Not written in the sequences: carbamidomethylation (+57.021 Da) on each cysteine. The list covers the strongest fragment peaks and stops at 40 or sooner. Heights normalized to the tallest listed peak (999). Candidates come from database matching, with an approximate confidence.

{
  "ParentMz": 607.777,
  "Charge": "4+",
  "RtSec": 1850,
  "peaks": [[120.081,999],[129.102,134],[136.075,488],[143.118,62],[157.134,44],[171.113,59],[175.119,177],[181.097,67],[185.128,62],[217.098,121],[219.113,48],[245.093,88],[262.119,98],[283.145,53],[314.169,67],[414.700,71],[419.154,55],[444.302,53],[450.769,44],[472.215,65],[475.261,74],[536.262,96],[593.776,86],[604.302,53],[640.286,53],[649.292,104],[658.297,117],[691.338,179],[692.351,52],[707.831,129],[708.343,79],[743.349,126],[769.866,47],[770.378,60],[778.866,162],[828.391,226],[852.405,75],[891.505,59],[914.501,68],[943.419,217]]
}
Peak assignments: 120.081 imm(F), 136.075 imm(Y), 143.118 int AV-CO, 171.113 int AV, 175.119 y1, 219.113 int FA, 245.093 b2-NH3, 262.119 b2, 414.700 y7++, 472.215 y8++, 475.261 y4, 536.262 y9++, 593.776 y10++, 604.302 y5, 649.292 y11-H2O++, 658.297 y11++, 691.338 y6, 707.831 y12++, 769.866 y14-H2O++, 778.866 y14++, 828.391 y7, 852.405 y15++, 943.419 y8
Assignment: FNQGDYFAAVEDKN[+0.9840]HSENVSR
Match confidence: 0.99
Next best: nothing close
Modifications: deamidation on N14
Calculated mass: 2427.0727 Da
Matched intensity: 76%
Bonds covered: 13 of 20
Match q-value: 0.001
Residues whose order the peaks leave open: F1-N2, Q3-Y6, N18-S20

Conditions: Enzyme used for proteolysis: trypsin. The spectra come from Q Exactive, and fragmentation was by HCD.